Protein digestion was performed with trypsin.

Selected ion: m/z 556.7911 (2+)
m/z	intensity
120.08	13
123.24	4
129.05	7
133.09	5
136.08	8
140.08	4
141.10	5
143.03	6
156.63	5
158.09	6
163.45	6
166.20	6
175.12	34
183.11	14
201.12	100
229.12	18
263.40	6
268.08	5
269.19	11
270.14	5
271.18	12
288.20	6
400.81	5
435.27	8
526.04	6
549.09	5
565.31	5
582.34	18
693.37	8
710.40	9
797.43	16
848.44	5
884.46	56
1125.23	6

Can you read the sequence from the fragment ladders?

Precursor neutral mass is 1111.568 Da (m/z 556.7911, charge state 2+).

With water plus a proton (19.018) as the starting point, the y ladder from the C-terminus reads:
y1 175.12: +156.10 = R
y2 288.20: +113.08 = L/I
y3 435.27: +147.07 = F
y4 582.34: +147.07 = F
y5 710.40: +128.06 = Q
y6 797.43: +87.03 = S
y7 884.46: +87.03 = S
From the last y ion to the whole peptide (MH+): 228.11 = a gap that could be D + L/I, or E + V

Sequence with mass gaps: <gap 228.11>SSQFFLR. Mass does not tell L from I, so L stands for either.

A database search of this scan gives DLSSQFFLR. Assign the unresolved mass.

228.11 = DL (calculated 228.111)
Whole peptide: calculated 1111.566 Da, measured 1111.568.

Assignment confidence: 99%
Identified fragments: 175.12 -> y1, 288.20 -> y2, 435.27 -> y3, 582.34 -> y4, 710.40 -> y5, 797.43 -> y6, 884.46 -> y7, 229.12 -> b2, 158.09 -> y1-NH3, 271.18 -> y2-NH3, 565.31 -> y4-NH3, 693.37 -> y5-NH3, 201.12 -> a2, 120.08 -> imm F